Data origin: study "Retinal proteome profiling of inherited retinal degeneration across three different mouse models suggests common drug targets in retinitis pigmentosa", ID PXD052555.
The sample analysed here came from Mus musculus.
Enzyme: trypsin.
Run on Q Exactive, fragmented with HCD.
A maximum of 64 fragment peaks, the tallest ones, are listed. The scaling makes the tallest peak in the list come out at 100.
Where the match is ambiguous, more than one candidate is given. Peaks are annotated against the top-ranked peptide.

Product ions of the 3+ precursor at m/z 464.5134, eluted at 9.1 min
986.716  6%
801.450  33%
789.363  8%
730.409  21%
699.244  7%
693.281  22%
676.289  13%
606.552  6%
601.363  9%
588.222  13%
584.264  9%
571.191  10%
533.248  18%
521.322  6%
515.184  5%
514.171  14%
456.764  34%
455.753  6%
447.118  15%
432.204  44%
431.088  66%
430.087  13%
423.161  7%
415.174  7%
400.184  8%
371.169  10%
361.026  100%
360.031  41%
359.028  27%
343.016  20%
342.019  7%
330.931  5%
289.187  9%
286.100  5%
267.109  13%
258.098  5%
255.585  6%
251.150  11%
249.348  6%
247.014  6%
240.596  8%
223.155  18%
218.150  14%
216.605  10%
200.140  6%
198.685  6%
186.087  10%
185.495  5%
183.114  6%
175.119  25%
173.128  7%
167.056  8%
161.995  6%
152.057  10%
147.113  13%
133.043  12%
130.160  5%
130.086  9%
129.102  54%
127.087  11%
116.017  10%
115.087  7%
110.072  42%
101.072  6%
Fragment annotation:
* 175.119 = y1 +R
* 432.204 = y3 +PC[Carbamidomethyl]
* 216.605 = y3^2
* 533.248 = y4 +T
* 693.281 = y5 +C[Carbamidomethyl]
* 267.109 = b2 +HE
* 514.171 = b4 +SC[Carbamidomethyl]
* 571.191 = b5 +G
* 286.100 = b5^2
* 699.244 = b6 +Q
* 415.174 = y3-NH3
* 101.072 = imm Q
* 110.072 = imm H
* 133.043 = imm C(cam)
First choice: HESC[Carbamidomethyl]GQC[Carbamidomethyl]TPC[Carbamidomethyl]R [very strong]
Chemical formula: C51H82N20O20S3 | Monoisotopic mass: 1390.5176 Da | Mass error: +0.5 ppm | Bond coverage: 7 of 10 | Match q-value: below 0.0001 | Protein match: NADH dehydrogenase [ubiquinone] flavoprotein 1, mitochondrial (Ndufv1, Q91YT0) | Protein's organism: Mus musculus | Stretches of unproven order: H1-E2, S3-C4, P9-C10